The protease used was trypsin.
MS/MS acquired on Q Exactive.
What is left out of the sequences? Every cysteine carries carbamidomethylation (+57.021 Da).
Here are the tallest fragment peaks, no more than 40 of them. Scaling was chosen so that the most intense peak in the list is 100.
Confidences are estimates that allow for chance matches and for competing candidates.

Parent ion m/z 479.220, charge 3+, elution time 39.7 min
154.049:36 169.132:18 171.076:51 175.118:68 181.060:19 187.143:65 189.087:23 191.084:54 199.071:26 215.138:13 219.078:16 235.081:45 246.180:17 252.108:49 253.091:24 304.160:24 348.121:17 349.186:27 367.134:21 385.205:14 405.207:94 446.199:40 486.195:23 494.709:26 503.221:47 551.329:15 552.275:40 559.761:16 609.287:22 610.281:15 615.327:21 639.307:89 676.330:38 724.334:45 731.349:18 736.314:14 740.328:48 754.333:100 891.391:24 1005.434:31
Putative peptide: none found